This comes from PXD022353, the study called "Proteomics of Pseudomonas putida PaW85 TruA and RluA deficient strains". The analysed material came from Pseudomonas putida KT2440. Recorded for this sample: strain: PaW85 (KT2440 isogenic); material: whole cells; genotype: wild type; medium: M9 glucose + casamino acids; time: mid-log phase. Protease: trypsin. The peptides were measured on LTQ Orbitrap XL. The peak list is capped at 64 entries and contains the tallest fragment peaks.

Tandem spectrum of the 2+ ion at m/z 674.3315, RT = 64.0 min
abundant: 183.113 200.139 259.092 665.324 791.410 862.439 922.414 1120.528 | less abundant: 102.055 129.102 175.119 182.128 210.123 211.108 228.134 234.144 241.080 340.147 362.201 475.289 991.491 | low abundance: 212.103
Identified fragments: E immonium at 102.06 | y1-H2O at 129.10 | a2 at 200.14 | b2-H2O at 210.12 | b2-NH3 at 211.11 | b2 at 228.13 | y2 at 234.14 | internal EE-H2O at 241.08 | internal EE at 259.09 | b3-NH3 at 340.15 | y3 at 362.20 | y4 at 475.29 | precursor-H2O^2 at 665.32 | y8 at 791.41 | y9 at 862.44 | y10 at 991.49 | y11 at 1120.53
Peptide matches:
#1 QVEEAGGMAIQSK - 99%
PTMs: none
Calculated mass: 1346.6500 Da
Error: -1.2 ppm
Share of listed intensity explained: 83%
Bond coverage: 7 of 12
Protein: phosphomannomutase (cpsG, Q88LZ9)
Taxon: Pseudomonas putida
Observed mass: 1346.648 Da